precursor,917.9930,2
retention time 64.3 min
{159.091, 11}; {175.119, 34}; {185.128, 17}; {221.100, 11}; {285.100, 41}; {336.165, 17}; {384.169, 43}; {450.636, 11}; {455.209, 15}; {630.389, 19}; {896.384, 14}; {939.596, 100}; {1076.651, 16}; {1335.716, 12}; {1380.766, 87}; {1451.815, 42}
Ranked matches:
* IAEWSGDHPLVVVASVR, 0.90
Precursor error: -1.2 ppm; Bonds covered: 6 of 16; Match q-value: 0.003; Source protein: Transcription-repair-coupling factor (mfd, A0AAD3ZZ97); Observed mass: 1833.971 Da; Residues whose order the peaks leave open: I1-A2, E3-W4, S5-D7, P9-V11, V12-V16
Peak assignments: 159.09: Imm-W, 175.12: y1+, 185.13: b2+, 630.39: y6+, 896.38: b8+, 939.60: y9+, 1076.65: y10+, 1335.72: y13+

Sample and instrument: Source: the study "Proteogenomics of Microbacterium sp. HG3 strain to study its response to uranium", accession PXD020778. Source organism: Microbacterium sp. Conditions of this sample: strain: HG3. The protein sample was treated with trypsin for digestion. Recorded on Q Exactive HF.